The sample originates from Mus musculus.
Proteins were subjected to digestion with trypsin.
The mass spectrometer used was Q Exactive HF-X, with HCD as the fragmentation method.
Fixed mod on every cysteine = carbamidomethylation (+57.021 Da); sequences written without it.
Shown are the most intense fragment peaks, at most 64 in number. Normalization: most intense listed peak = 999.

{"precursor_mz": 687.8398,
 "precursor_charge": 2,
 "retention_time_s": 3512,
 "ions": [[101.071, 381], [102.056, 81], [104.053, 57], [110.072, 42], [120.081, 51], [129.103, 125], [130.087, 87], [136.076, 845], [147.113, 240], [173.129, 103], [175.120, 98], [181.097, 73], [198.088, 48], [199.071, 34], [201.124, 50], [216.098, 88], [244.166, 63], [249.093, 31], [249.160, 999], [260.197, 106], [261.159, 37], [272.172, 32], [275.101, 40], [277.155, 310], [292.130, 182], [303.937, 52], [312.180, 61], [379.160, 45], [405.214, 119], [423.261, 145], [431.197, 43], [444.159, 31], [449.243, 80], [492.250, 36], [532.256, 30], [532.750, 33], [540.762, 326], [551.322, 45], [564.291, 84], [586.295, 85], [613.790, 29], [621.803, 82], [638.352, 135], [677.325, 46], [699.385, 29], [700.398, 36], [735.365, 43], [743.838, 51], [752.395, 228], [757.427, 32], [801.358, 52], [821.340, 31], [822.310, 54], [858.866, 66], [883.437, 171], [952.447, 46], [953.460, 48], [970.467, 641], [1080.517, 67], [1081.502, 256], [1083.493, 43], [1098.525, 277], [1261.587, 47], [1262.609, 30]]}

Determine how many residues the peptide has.
The peptide has 11 residues.

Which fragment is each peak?
y1 +K 147.113, y2 +L 260.197, y3 +Y 423.261, y4 +Q 551.322, y5 +S 638.352, y6 +N 752.395, y7 +M 883.437, y8 +S 970.467, y9 +Q 1098.525, y10 +Y 1261.587, b2 +LY 277.155, b3 +Q 405.214, b4 +S 492.250, y1-H2O 129.103, y1-NH3 130.087, y6-NH3 735.365, y9-H2O 1080.517, y9-NH3 1081.502, y9-H2O²⁺ 540.762, a2 249.160, internal-QS-H2O 198.088, internal-QS 216.098, internal-YQ 292.130, internal-YQS 379.160, Imm-Q 101.071, Imm-M 104.053, Imm-Y 136.076

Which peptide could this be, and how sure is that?
1. LYQSMNSQYLK [0.99]